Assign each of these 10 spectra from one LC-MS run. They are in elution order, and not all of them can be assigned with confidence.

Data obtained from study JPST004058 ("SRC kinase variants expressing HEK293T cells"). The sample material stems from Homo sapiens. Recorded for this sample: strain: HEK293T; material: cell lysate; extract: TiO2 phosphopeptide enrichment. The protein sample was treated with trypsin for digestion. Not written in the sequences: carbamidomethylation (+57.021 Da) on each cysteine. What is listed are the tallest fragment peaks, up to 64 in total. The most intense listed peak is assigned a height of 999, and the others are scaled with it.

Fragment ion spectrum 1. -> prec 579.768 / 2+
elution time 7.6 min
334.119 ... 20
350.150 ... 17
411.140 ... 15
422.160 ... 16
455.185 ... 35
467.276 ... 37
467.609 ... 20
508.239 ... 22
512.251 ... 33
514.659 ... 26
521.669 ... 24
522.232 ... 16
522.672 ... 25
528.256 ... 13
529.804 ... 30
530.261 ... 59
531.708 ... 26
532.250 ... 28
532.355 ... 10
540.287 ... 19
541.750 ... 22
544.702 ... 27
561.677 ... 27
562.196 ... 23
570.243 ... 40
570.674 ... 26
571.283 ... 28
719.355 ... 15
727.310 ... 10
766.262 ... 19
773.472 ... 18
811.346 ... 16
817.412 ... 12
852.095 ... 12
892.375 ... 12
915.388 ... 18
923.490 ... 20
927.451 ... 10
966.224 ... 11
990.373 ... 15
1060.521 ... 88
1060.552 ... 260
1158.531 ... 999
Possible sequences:
#1 SRS[+79.9663]TNTAVSR	0.30
#2 SRSTNTAVS[+79.9663]R	0.30
#3 SRSTNT[+79.9663]AVSR	0.15
#4 SRST[+79.9663]NTAVSR	0.05
Peak assignments (best match): 915.39 y8, 411.14 b3 +SRS[+79.9663], 817.41 y8-H3PO4, 528.26 b5-H3PO4, 1158.53 p

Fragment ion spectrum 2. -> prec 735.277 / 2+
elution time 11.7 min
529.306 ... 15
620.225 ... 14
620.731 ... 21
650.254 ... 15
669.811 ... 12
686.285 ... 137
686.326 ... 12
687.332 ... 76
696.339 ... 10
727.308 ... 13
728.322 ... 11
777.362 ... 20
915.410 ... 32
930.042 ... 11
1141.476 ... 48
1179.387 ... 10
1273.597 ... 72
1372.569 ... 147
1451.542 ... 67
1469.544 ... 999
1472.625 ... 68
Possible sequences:
#1 TEKS[+79.9663]S[+79.9663]EEDLSGK	0.85
Cleavages seen: 3 of 11; Residues the ladder does not order: T1-E2, K3-S5, E6-L9, S10-K12
Peak assignments: 777.36 y7, 620.23 y10++ +KS[+79.9663]S[+79.9663], 1179.39 b9, 1141.48 y10-H3PO4, 686.29 p-H3PO4++, 1469.54 p, 620.73 y10++ isotope

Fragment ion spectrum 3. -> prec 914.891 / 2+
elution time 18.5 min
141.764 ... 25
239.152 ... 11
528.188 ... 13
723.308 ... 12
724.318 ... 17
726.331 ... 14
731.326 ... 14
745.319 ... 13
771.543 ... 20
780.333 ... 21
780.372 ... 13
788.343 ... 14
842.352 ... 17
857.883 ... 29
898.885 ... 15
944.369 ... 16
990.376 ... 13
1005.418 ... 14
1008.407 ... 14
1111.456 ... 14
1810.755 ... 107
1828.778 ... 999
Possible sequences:
#1 NQEDVHTAESISY[+79.9663]QK	0.55
#2 NQEDVHTAESIS[+79.9663]YQK	0.30
Peak assignments (best match): 1005.42 y8, 857.88 y14++, 723.31 b6, 1111.46 b10, 1828.78 p

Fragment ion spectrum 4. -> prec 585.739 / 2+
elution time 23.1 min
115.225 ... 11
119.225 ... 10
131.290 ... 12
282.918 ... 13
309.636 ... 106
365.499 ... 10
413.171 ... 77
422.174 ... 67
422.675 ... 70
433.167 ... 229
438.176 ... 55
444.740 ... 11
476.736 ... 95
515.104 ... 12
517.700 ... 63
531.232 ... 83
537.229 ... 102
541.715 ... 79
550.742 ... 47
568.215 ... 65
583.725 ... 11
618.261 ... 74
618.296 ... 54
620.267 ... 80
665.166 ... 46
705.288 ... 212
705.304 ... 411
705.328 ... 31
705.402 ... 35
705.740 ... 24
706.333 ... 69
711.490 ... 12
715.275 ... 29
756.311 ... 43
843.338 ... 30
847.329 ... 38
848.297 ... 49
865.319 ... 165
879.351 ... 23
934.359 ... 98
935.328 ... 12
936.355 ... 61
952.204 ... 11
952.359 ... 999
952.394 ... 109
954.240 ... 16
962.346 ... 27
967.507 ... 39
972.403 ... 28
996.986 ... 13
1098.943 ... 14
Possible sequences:
#1 AFSCSSY[+79.9663]IR	0.99
Cleavages seen: 4 of 8; Residues the ladder does not order: A1-F2, C4-S5, Y7-R9
Peak assignments: 531.23 y3 +Y[+79.9663]IR, 618.26 y4 +S, 309.64 y4++, 865.32 y6 +CS, 433.17 y6++, 952.36 y7 +S, 848.30 y6-NH3, 935.33 y7-NH3

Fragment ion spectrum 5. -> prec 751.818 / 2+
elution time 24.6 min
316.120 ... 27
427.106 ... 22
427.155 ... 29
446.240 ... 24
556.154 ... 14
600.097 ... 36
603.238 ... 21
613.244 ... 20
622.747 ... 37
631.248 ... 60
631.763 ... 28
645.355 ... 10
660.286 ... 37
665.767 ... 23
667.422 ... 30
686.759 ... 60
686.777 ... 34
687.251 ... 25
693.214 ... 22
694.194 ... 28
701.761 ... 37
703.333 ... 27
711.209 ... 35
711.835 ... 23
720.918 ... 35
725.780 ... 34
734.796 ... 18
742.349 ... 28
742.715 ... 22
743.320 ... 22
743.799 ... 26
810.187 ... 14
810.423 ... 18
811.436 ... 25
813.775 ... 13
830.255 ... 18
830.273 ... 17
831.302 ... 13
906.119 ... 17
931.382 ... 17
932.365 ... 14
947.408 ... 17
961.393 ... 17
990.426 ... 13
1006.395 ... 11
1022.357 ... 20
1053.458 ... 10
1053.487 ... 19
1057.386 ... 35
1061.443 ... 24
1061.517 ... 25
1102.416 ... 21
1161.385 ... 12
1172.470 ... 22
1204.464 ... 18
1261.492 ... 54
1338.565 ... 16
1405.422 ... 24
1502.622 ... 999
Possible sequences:
#1 IQGFQVHY[+79.9663]CDR	0.90
Cleavages seen: 6 of 10; Residues the ladder does not order: I1-Q2, Q5-V6, C9-R11
Peak assignments: 693.21 y4, 830.27 y5 +H, 1057.39 y7 +QV, 1204.46 y8 +F, 1261.49 y9 +G, 631.25 y9++, 446.24 b4, 810.42 b7 +QVH, 1053.46 b8 +Y[+79.9663], 686.76 y10-NH3++, 1502.62 p

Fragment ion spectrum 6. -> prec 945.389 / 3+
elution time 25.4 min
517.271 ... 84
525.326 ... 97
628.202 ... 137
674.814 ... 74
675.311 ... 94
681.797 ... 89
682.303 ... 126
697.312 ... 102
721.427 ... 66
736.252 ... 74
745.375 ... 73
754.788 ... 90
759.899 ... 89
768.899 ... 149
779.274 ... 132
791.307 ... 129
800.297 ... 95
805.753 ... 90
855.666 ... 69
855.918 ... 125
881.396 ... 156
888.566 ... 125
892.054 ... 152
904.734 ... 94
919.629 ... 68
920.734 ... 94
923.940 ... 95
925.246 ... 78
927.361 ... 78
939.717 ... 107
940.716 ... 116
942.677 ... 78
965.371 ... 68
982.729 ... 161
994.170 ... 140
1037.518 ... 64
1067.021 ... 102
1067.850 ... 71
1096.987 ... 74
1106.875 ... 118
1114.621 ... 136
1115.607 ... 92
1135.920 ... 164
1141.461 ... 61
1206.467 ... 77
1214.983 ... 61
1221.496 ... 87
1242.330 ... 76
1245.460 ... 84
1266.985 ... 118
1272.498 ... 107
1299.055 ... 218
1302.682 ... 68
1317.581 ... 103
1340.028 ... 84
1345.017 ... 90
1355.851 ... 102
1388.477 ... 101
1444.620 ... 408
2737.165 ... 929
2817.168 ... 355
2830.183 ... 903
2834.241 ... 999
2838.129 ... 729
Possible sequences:
#1 RFGDS[+79.9663]S[+79.9663]DSDNGFSSTGSTPAKPTVEK	0.40
#2 RFGDSS[+79.9663]DS[+79.9663]DNGFSSTGSTPAKPTVEK	0.05
#3 RFGDS[+79.9663]SDS[+79.9663]DNGFSSTGSTPAKPTVEK	0.05
Peak assignments (best match): 1114.62 y11, 1302.68 y13 +ST, 768.90 y15++ +FS, 925.25 b7, 759.90 y15-H2O++, 939.72 p-NH3+++

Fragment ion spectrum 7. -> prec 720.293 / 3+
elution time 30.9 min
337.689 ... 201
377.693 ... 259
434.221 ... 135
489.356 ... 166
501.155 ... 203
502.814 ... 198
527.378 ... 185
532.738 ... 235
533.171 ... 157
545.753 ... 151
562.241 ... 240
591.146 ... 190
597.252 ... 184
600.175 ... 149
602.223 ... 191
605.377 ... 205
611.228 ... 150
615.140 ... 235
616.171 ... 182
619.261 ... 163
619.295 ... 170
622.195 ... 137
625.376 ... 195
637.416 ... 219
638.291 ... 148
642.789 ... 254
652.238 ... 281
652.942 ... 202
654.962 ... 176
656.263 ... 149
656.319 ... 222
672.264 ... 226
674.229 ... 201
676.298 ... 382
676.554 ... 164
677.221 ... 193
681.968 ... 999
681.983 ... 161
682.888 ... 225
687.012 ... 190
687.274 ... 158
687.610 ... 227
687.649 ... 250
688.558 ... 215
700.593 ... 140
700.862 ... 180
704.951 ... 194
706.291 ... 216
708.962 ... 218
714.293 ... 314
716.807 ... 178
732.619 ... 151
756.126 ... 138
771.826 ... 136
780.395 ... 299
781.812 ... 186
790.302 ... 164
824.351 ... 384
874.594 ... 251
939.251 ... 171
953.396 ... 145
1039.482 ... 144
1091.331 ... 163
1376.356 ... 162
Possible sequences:
#1 RFPTDY[+79.9663]ASTSEDEFGSNR	0.30
#2 RFPTDYASTS[+79.9663]EDEFGSNR	0.20
Peak assignments (best match): 824.35 y7, 953.40 y8 +E, 790.30 b13++, 562.24 y10-H2O++, 687.65 p-H3PO4+++, 714.29 p-H2O+++

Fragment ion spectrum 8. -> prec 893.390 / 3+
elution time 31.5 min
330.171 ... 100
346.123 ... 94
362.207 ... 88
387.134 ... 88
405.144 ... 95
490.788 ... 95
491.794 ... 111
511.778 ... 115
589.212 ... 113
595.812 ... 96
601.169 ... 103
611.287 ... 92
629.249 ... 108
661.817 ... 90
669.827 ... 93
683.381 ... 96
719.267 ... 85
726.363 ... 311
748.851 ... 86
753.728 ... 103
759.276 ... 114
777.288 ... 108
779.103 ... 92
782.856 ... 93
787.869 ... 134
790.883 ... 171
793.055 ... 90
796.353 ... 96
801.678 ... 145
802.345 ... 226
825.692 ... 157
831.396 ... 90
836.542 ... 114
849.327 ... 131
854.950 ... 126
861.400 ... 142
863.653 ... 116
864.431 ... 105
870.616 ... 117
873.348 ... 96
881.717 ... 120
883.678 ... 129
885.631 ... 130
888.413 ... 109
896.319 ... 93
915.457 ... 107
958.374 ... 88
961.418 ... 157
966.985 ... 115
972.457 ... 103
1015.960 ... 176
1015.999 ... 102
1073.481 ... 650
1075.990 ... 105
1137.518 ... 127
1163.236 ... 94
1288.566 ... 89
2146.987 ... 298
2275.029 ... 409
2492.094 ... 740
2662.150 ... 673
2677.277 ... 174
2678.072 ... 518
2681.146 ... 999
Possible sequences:
#1 DASMQDSDTFEIY[+79.9663]DPRNPVNKR	0.90
Cleavages seen: 10 of 21; Residues the ladder does not order: D1-A2, S3-M4, D8-T9, Y13-D14, P15-R22
Peak assignments: 490.79 y8++, 669.83 y10++ +Y[+79.9663]D, 726.36 y11++ +I, 790.88 y12++ +E, 864.43 y13++ +F, 972.46 y15++ +DT, 1015.96 y16++ +S, 1073.48 y17++ +D, 1137.52 y18++ +Q, 2492.09 y20 +SM, 405.14 b4, 387.13 b4-H2O

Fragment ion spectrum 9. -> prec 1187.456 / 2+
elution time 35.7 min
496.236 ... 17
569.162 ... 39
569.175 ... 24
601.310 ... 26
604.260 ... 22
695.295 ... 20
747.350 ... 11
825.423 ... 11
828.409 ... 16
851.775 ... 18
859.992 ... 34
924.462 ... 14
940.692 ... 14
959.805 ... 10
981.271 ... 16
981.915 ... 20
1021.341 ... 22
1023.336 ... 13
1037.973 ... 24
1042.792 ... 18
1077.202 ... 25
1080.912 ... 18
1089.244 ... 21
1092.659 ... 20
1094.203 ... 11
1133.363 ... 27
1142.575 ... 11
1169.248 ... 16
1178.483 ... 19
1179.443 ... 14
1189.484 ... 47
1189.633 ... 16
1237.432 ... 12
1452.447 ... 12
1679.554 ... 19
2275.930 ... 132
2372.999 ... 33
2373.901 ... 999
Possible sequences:
#1 GQES[+79.9663]SS[+79.9663]DQEQVDVESIDFSK	0.25
#2 GQESS[+79.9663]S[+79.9663]DQEQVDVESIDFSK	0.25
#3 GQES[+79.9663]S[+79.9663]SDQEQVDVESIDFSK	0.05
Peak assignments (best match): 496.24 y4, 924.46 y8, 569.16 b5, 1237.43 b11-H3PO4, 2373.90 p

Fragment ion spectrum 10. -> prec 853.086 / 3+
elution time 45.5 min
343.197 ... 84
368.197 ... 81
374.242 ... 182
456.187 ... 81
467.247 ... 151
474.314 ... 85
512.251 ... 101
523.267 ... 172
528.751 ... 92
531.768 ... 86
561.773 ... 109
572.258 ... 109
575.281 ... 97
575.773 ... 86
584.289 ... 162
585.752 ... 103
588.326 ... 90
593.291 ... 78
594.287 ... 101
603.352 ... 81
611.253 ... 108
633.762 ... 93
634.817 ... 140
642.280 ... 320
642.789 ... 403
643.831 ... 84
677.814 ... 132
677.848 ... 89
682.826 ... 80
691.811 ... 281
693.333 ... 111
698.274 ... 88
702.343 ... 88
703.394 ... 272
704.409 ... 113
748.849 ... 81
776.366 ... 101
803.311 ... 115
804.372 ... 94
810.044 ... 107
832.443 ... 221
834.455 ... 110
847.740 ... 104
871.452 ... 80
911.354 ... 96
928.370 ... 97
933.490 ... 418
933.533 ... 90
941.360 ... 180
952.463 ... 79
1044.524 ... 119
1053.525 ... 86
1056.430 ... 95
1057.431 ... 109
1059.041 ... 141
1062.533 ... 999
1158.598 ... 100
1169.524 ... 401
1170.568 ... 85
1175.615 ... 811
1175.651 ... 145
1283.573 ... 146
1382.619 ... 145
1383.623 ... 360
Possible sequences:
#1 LTQTS[+79.9663]STEQLNVLETETEVLNK	0.40
#2 LTQT[+79.9663]SSTEQLNVLETETEVLNK	0.25
#3 LTQTSS[+79.9663]TEQLNVLETETEVLNK	0.25
#4 LTQTSST[+79.9663]EQLNVLETETEVLNK	0.05
Peak assignments (best match): 374.24 y3 +LNK, 703.39 y6 +TEV, 832.44 y7 +E, 933.49 y8 +T, 467.25 y8++, 1062.53 y9 +E, 531.77 y9++, 1175.62 y10 +L, 343.20 b3 +LTQ, 611.25 b5 +TS[+79.9663], 698.27 b6 +S, 928.37 b8 +TE, 1056.43 b9 +Q, 1169.52 b10 +L, 1283.57 b11 +N, 1382.62 b12 +V, 1044.52 y9-H2O, 1158.60 y10-NH3, 871.45 y15-NH3++, 1059.04 y19-H3PO4++, 911.35 b8-NH3, 1057.43 b9 isotope